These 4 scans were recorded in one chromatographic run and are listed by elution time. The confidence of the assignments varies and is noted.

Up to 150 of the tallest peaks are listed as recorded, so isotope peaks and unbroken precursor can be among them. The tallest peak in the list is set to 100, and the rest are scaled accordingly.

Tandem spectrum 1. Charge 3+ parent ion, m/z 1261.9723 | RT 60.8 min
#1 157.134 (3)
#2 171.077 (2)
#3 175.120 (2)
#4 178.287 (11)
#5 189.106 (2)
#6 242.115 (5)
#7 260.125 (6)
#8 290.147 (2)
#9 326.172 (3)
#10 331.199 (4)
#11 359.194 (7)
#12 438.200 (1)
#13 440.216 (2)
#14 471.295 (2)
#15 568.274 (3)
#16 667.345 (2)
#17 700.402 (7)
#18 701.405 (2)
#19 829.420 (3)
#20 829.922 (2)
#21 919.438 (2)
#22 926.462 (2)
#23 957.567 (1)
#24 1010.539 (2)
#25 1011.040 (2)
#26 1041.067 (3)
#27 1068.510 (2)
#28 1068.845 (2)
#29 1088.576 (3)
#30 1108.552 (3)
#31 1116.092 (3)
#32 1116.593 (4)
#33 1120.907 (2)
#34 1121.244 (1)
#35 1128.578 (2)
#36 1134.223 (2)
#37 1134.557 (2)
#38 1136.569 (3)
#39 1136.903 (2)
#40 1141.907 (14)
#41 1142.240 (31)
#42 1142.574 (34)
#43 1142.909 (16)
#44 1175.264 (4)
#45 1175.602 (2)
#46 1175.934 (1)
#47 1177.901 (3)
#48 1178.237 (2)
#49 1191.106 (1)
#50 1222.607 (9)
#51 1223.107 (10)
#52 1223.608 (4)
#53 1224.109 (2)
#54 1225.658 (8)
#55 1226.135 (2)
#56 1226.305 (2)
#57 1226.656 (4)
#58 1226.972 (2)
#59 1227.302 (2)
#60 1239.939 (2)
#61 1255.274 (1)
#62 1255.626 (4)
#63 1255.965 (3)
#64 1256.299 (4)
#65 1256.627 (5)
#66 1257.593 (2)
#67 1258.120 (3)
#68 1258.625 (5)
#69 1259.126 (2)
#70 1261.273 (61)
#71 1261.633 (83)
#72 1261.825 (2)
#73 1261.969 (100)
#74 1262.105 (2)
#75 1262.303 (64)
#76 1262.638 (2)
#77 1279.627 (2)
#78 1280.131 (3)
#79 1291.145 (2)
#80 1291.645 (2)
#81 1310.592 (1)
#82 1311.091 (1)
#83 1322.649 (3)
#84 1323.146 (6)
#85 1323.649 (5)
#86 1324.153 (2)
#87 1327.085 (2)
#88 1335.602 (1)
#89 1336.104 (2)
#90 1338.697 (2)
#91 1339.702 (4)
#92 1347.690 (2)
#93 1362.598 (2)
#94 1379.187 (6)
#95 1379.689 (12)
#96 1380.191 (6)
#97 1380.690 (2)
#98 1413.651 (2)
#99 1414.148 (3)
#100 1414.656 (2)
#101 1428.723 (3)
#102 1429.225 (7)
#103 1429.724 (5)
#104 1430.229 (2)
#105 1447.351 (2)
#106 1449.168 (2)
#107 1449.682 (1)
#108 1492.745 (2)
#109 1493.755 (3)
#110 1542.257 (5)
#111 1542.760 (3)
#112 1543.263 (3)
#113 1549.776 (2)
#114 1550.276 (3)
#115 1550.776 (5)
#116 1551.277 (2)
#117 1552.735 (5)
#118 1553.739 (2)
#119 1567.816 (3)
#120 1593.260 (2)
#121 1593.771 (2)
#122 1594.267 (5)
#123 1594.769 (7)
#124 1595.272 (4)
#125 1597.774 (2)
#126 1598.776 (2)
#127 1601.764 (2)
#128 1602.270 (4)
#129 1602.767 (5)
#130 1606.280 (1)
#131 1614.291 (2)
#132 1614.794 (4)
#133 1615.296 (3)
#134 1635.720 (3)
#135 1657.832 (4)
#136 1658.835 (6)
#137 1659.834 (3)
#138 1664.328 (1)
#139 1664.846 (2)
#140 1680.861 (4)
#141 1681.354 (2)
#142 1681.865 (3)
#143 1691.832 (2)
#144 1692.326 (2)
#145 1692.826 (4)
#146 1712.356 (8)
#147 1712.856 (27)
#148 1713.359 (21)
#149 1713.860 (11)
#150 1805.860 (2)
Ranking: {"TSAVPVENQVIEAPAVVFESQHDVM(ox)PAFEAGLLDR at M+2": 0.85, "something else": 0.15}
Modified residues: oxidation on M25
Share of listed intensity explained: 28%
Cleavages seen: 13 of 34
Precursor neutral mass: 3782.895 Da (M+2 peak)
Assigned peaks: y31++ isotope 1712.856, y31++ 2nd isotope 1713.359, y25++ isotope 1379.689, y31++ 3rd isotope 1713.860, y22++ isotope 1223.107, y22++ 1222.607, y31++ 1712.356, y26++ isotope 1429.225, b4 359.194, y25++ 1379.187, y24++ isotope 1323.146, b3 260.125, y25++ 2nd isotope 1380.191, y26++ 2nd isotope 1429.724, y28++ 2nd isotope 1550.776, b3-H2O 242.115, y23++ isotope 1258.625, y24++ 2nd isotope 1323.649, p-NH3+++ 3rd isotope 1256.627, y22++ 2nd isotope 1223.608, b13 isotope 1339.702, p-NH3+++ 2nd isotope 1256.299, a4 331.199, p-NH3+++ 1255.626, y29++ isotope 1614.794, y28++ isotope 1550.276, y29++ 2nd isotope 1615.296, p-NH3+++ isotope 1255.965, y24++ 1322.649, y23++ 1258.120, internal PVENQ 568.274, internal PVE 326.172, y10 1088.576, y26++ 1428.723, y25++ 3rd isotope 1380.690, y23++ 2nd isotope 1259.126, y22++ 3rd isotope 1224.109, y29++ 1614.291, y24++ 3rd isotope 1324.153, internal PVENQV 667.345, y27++ 1492.745, b13 1338.697, b2-H2O 171.077, y1 175.120, b9 926.462, y28++ 3rd isotope 1551.277, internal PVEN 440.216, y26++ 3rd isotope 1430.229, y2 290.147, y28++ 1549.776

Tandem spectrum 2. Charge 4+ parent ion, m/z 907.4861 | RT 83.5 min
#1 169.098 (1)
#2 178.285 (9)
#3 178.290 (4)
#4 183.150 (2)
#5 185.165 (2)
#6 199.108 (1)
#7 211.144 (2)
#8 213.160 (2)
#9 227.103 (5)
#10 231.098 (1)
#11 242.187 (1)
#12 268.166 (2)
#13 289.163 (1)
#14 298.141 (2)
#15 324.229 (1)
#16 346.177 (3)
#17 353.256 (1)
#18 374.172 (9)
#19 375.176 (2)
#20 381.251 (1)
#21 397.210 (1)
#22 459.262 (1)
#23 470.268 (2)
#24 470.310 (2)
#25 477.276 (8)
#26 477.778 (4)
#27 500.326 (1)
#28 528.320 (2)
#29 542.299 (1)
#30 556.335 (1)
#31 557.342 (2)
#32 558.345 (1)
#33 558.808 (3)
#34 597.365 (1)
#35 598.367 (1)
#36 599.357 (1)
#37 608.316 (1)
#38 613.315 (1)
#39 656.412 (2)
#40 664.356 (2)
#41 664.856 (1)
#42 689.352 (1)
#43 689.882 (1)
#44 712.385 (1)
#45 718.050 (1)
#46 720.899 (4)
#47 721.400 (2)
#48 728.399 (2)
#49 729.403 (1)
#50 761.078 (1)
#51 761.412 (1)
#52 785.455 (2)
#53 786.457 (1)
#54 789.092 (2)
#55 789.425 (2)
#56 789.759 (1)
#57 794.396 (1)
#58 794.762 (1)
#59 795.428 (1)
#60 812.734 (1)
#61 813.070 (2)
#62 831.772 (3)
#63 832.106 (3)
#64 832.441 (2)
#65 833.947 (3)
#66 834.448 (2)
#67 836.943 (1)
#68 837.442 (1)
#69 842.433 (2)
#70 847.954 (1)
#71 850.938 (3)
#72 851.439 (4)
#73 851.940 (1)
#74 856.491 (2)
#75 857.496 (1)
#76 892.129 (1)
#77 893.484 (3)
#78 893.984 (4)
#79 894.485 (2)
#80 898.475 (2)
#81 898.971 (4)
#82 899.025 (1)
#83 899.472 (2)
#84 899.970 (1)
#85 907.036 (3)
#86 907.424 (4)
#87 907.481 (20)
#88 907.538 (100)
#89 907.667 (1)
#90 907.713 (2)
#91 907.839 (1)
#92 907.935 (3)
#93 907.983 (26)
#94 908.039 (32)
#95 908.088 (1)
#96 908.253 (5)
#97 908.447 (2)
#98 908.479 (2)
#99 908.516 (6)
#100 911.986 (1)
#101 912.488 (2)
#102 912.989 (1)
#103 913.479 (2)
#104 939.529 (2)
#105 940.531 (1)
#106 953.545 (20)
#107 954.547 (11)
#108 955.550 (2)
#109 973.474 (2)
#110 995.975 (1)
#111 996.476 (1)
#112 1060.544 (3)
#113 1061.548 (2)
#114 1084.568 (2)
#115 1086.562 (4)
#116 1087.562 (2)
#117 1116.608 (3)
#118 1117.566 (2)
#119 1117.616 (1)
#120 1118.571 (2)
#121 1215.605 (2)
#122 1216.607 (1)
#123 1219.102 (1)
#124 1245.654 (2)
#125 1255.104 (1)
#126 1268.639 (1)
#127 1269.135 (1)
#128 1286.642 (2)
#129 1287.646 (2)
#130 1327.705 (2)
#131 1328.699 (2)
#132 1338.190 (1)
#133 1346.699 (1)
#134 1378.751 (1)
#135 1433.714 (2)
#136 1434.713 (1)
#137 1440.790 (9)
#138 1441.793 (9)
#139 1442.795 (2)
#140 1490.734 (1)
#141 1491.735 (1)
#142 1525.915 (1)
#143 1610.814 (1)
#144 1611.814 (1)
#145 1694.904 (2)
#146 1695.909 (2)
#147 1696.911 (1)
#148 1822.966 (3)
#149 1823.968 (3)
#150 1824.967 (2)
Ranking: no confident match
Precursor neutral mass: 3625.915 Da

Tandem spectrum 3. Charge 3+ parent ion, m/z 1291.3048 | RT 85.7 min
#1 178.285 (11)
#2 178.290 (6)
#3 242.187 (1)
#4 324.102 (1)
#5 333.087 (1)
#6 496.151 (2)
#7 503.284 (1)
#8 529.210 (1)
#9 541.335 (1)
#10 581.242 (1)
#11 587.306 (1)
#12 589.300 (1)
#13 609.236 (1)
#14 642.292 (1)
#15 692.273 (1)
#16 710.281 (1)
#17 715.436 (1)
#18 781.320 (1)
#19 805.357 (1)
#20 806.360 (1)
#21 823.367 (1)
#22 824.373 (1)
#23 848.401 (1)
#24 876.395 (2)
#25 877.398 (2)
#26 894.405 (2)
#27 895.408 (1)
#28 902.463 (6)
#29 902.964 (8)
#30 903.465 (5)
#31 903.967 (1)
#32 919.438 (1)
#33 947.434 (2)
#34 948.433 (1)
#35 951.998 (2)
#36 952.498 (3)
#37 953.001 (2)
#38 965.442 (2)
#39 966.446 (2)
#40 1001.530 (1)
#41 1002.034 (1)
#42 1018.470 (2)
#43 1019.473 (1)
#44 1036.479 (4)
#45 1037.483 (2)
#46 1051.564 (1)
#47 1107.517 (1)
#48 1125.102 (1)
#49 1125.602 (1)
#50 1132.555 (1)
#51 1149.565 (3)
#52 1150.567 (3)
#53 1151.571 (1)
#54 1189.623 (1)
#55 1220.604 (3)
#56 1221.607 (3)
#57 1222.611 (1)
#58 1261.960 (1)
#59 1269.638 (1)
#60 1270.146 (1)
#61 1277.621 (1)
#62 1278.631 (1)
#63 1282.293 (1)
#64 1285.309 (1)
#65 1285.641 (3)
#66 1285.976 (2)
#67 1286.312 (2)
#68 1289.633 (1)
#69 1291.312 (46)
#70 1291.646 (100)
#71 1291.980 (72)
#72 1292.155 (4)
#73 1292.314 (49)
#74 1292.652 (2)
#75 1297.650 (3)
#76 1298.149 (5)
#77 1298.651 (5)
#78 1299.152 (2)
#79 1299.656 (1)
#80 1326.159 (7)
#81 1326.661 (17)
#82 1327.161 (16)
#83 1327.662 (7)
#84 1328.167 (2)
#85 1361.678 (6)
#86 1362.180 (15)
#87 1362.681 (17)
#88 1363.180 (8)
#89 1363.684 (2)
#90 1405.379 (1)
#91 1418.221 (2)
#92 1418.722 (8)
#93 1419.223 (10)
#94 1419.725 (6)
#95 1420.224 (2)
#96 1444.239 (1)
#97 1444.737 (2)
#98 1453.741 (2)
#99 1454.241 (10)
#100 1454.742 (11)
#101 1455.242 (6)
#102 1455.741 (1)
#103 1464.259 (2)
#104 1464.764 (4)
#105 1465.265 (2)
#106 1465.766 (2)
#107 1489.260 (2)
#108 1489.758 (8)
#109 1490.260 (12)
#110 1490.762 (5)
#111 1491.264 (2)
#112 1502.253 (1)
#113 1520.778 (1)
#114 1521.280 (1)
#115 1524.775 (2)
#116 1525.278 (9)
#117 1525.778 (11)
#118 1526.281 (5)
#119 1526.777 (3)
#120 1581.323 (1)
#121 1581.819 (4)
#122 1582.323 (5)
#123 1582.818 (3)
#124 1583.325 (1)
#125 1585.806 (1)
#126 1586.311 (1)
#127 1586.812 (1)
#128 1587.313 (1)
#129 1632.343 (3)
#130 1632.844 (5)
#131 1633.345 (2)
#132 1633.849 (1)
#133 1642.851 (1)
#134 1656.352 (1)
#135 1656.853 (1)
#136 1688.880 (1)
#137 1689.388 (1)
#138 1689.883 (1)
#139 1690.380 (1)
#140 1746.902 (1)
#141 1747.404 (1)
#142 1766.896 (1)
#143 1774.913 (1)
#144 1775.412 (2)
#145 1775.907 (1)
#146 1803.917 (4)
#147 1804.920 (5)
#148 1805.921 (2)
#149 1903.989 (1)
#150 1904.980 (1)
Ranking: no peptide assigned
Precursor neutral mass: 3870.893 Da

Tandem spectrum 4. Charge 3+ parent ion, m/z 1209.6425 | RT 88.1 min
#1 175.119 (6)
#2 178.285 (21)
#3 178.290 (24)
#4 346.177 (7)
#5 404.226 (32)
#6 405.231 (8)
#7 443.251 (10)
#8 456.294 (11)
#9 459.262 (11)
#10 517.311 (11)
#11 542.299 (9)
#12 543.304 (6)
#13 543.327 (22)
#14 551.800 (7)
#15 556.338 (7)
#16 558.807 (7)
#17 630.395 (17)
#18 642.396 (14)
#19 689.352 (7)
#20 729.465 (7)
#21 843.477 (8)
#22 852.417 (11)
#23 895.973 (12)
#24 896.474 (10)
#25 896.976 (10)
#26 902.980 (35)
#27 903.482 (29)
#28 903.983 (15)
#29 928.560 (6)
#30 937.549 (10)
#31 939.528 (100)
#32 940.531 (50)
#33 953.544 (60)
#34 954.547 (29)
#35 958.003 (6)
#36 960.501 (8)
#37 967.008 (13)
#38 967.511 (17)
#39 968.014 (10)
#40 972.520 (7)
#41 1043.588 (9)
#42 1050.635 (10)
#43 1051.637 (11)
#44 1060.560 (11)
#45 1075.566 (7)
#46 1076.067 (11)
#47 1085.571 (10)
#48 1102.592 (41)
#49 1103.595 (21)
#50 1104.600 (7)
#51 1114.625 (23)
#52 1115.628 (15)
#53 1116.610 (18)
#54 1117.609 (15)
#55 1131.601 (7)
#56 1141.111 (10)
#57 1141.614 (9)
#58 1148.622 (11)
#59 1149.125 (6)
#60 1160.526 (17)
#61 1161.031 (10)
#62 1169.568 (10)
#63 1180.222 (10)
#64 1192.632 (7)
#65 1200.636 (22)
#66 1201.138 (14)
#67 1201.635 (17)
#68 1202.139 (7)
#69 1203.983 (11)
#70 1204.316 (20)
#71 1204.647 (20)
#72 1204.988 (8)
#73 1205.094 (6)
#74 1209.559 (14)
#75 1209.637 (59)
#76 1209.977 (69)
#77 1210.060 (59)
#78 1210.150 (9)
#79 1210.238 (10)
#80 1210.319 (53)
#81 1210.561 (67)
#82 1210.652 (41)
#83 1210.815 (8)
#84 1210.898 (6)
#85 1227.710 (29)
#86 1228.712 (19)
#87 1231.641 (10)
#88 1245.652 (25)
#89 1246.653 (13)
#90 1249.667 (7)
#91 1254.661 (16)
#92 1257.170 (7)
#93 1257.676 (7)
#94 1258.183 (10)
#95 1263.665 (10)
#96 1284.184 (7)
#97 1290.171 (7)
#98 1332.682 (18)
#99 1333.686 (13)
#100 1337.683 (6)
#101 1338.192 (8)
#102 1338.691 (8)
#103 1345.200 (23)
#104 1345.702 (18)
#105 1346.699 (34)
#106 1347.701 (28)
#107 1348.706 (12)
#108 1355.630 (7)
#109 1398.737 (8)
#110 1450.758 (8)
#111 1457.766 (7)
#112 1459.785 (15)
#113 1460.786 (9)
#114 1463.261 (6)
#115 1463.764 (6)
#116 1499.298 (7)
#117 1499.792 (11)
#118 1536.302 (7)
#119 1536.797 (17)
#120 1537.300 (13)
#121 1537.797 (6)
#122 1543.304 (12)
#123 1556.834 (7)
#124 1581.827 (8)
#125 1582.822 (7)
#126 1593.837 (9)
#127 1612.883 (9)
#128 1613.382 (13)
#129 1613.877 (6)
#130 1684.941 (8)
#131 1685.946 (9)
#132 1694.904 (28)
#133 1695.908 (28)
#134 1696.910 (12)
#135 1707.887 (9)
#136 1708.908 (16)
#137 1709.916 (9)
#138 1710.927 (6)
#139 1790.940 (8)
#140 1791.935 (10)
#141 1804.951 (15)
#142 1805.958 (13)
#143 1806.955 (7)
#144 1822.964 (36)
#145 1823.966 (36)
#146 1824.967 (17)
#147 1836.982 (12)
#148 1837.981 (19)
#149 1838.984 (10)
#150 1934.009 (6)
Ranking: {"IVTEIFEEVAEAHLIQPTFITE(me)YPAEVSPLAR": 0.90}
Modified residues: methylation on E22
Share of listed intensity explained: 45%
Cleavages seen: 18 of 31
Precursor neutral mass: 3625.906 Da
Assigned peaks: y9 939.528, p+++ isotope 1209.977, p+++ 1209.637, y9 isotope 940.531, y10 1102.592, b16 isotope 1823.966, b16 1822.964, y16++ 902.980, y12 1346.699, y16++ isotope 903.482, b15 1694.904, y12 isotope 1347.701, b15 isotope 1695.908, y11 1245.652, y5 543.327, a10 1103.595, y27++ isotope 1536.797, y17++ isotope 967.511, b16 2nd isotope 1824.967, b22-NH3++ 1254.661, y16 1804.951, y13 1459.785, y16++ 2nd isotope 903.983, y6 642.396, y27++ 2nd isotope 1537.300, y17++ 967.008, y16 isotope 1805.958, y11 isotope 1246.653, y12 2nd isotope 1348.706, b15 2nd isotope 1696.910, y20++ 1148.622, b19-NH3++ 1076.067, internal PTFI 459.262, b9 1060.560, y4 456.294, y17++ 2nd isotope 968.014, b20++ 1141.111, y10-NH3 1085.571, b4 443.251, b20++ isotope 1141.614, y15 1707.887, y13 isotope 1460.786, b14 1581.827, y27++ 1536.302, b10 1131.601, b19-H2O++ 1075.566, internal PTF 346.177, a10 isotope 1104.600, b14 isotope 1582.822, b5 556.338, y10++ 551.800, y23++ 1284.184, y16 2nd isotope 1806.955, y17-H2O++ 958.003, y20++ isotope 1149.125, y27++ 3rd isotope 1537.797, y1 175.119

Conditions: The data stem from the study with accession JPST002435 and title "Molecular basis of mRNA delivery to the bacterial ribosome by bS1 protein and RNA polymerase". Species: Escherichia coli. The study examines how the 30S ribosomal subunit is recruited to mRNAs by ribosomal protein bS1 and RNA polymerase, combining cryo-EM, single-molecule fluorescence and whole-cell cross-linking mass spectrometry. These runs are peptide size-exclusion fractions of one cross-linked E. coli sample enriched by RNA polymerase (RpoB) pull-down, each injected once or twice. Experimental condition: fraction: peptide SEC fraction 5. Proteolysis was carried out with trypsin. Which instrument and fragmentation? Orbitrap Fusion Lumos and HCD.